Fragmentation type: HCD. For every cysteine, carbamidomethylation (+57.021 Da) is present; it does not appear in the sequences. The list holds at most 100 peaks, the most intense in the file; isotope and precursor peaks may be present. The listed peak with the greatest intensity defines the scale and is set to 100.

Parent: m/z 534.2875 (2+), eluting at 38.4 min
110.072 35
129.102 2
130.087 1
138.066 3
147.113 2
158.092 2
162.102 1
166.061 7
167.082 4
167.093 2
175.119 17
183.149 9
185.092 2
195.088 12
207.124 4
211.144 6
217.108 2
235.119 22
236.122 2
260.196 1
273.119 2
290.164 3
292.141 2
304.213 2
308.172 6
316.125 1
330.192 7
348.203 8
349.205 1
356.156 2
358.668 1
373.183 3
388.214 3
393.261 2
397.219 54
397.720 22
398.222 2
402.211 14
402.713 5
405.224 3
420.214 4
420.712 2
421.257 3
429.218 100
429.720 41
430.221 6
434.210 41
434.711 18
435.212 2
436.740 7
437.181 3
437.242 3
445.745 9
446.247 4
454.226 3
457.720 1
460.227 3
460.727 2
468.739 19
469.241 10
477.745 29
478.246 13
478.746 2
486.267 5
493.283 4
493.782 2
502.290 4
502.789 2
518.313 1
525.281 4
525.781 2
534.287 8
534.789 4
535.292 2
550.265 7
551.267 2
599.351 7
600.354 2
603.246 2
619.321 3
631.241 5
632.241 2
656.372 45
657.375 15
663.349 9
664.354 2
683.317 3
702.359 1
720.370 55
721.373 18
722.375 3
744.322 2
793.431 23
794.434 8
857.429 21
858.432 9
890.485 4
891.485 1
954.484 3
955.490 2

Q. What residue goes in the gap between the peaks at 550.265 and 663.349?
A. The interval measures 113.084 and matches leucine or isoleucine (L/I), residue mass 113.084.

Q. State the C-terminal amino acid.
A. Arginine (R).

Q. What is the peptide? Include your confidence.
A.
  IPHGLIM(ox)DR	0.99

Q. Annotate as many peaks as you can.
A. immonium H = 110.072 | y1-NH3 = 158.092 | internal-HG-CO = 167.093 | y1 = 175.119 | a2 = 183.149 | internal-HG = 195.088 | internal-PH-CO = 207.124 | b2 = 211.144 | internal-PH = 235.119 | internal-PH 13C = 236.122 | y2-NH3 = 273.119 | internal-PHG = 292.141 | internal-HGL = 308.172 | b3-H2O = 330.192 | b3 = 348.203 | b3 13C = 349.205 | y3-CH4SO = 373.183 | y7-CH4SO(2+) = 397.219 | y7-CH4SO(2+) 13C = 397.720 | y7-CH4SO(2+) 13C2 = 398.222 | b4 = 405.224 | y7-H2O(2+) = 420.214 | y7-H2O(2+) 13C = 420.712 | internal-HGLI = 421.257 | y7(2+) = 429.218 | y7(2+) 13C = 429.720 | y7(2+) 13C2 = 430.221 | y3 = 437.181 | y8-CH4SO(2+) = 445.745 | y8-CH4SO(2+) 13C = 446.247 | y8-H2O(2+) = 468.739 | y8-H2O(2+) 13C = 469.241 | y8(2+) = 477.745 | y8(2+) 13C = 478.246 | y8(2+) 13C2 = 478.746 | y4-CH4SO = 486.267 | parent-CH4SO(2+) = 502.290 | parent-CH4SO(2+) 13C = 502.789 | b5 = 518.313 | parent-H2O(2+) = 525.281 | parent-H2O(2+) 13C = 525.781 | parent(2+) = 534.287 | parent(2+) 13C = 534.789 | parent(2+) 13C2 = 535.292 | y4 = 550.265 | y4 13C = 551.267 | y5-CH4SO = 599.351 | y5-CH4SO 13C = 600.354 | y6-CH4SO = 656.372 | y6-CH4SO 13C = 657.375 | y5 = 663.349 | y5 13C = 664.354 | y6-H2O = 702.359 | y6 = 720.370 | y6 13C = 721.373 | y6 13C2 = 722.375 | y7-CH4SO = 793.431 | y7-CH4SO 13C = 794.434 | y7 = 857.429 | y7 13C = 858.432 | y8-CH4SO = 890.485 | y8-CH4SO 13C = 891.485 | y8 = 954.484 | y8 13C = 955.490

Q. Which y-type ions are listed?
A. y1, y3, y4, y5, y6, y7 and y8.

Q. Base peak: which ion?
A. The annotation at m/z 429.218 is y7(2+), which stands for the last 7 residues (HGLIMDR), charge 2+.

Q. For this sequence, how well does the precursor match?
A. The mass error is +1.0 ppm, as the calculated m/z is 534.2870.

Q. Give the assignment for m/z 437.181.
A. m/z 437.181 is y3: the last 3 residues (MDR), charge 1+.